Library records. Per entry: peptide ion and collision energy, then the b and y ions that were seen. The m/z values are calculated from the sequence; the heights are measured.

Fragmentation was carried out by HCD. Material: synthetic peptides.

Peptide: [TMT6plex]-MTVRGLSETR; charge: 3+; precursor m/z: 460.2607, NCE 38
276.167 ... 999 = y2
175.119 ... 679 = y1
552.308 ... 509 = b8 2+
462.258 ... 380 = b2
662.347 ... 330 = y6
492.241 ... 300 = y4
487.786 ... 190 = b7 2+
359.218 ... 160 = b4 2+
561.327 ... 160 = b3
361.211 ... 140 = b1
602.831 ... 130 = b9 2+
509.786 ... 80 = y9 2+
605.325 ... 80 = y5
405.209 ... 60 = y3
387.728 ... 50 = b5 2+
459.262 ... 50 = y8 2+
409.728 ... 20 = y7 2+

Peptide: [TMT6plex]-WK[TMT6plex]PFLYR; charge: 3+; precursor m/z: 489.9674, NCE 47
175.119 ... 999 = y1
387.257 ... 769 = b2 2+
416.250 ... 340 = b1
695.388 ... 310 = y5
509.318 ... 240 = b4 2+
338.182 ... 150 = y2
451.266 ... 100 = y3
598.335 ... 90 = y4
435.784 ... 60 = b3 2+
526.826 ... 40 = y6 2+
565.860 ... 20 = b5 2+
647.392 ... 20 = b6 2+
773.507 ... 10 = b2

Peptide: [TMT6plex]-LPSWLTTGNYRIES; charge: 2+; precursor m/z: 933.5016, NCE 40
343.254 ... 999 = b1
1523.749 ... 230 = y13
1040.501 ... 170 = y9
713.418 ... 160 = b4
527.339 ... 120 = b3
1153.585 ... 110 = y10
826.502 ... 100 = b5
838.405 ... 100 = y7
939.453 ... 90 = y8
440.307 ... 50 = b2
504.278 ... 50 = y4
667.341 ... 50 = y5
927.550 ... 50 = b6
1339.664 ... 40 = y11
1426.696 ... 40 = y12
759.917 ... 30 = b11 2+
781.384 ... 30 = y6
1199.662 ... 30 = b9
470.230 ... 20 = y8 2+
1085.619 ... 20 = b8
106.050 ... 10 = y1

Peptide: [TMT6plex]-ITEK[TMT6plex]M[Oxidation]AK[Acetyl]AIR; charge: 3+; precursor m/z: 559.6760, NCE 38
175.119 ... 999 = y1
529.346 ... 430 = y4
343.254 ... 350 = b1
695.412 ... 270 = b8 2+
600.383 ... 240 = y5
659.894 ... 210 = b7 2+
465.805 ... 180 = b4 2+
573.345 ... 150 = b3
539.323 ... 140 = b5 2+
667.887 ... 120 = y9 2+
444.302 ... 110 = b2
751.954 ... 110 = b9 2+
288.203 ... 60 = y2
359.240 ... 40 = y3
552.842 ... 40 = y7 2+
574.841 ... 40 = b6 2+

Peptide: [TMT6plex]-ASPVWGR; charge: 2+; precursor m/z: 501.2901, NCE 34
175.119 ... 999 = y1
584.361 ... 909 = b4
388.239 ... 380 = b2
301.207 ... 280 = b1
614.341 ... 240 = y5
701.373 ... 230 = y6
827.461 ... 200 = b6
770.440 ... 190 = b5
418.220 ... 100 = y3
232.140 ... 90 = y2
307.674 ... 30 = y5 2+
485.292 ... 30 = b3

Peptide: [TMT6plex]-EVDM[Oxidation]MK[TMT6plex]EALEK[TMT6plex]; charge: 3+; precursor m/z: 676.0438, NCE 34
573.308 ... 999 = b3
359.213 ... 538 = b1
376.276 ... 538 = y1
689.440 ... 384 = y4
505.318 ... 307 = y2
727.412 ... 307 = y8 2+
588.374 ... 230 = y6 2+
618.402 ... 230 = y3
458.281 ... 154 = b2
669.346 ... 154 = b7 2+
818.482 ... 154 = y5
704.864 ... 77 = b8 2+
825.928 ... 77 = b10 2+
834.459 ... 77 = y10 2+

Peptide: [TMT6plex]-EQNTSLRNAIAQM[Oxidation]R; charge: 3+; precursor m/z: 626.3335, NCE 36
778.423 ... 999 = b12 2+
175.119 ... 951 = y1
714.394 ... 951 = b11 2+
678.875 ... 919 = b10 2+
622.333 ... 745 = b9 2+
529.793 ... 507 = b7 2+
789.394 ... 476 = b5
359.213 ... 365 = b1
601.314 ... 365 = b3
586.815 ... 317 = b8 2+
702.362 ... 270 = b4
487.271 ... 254 = b2
819.414 ... 206 = y7
902.478 ... 190 = b6
521.250 ... 174 = y4
851.941 ... 111 = b13 2+
634.334 ... 95 = y5
705.371 ... 95 = y6
759.894 ... 63 = y13 2+
450.213 ... 48 = y3
322.154 ... 32 = y2
588.319 ... 32 = y10 2+
638.843 ... 32 = y11 2+
1427.780 ... 32 = b11
695.865 ... 16 = y12 2+
1172.622 ... 16 = b8
1243.659 ... 16 = b9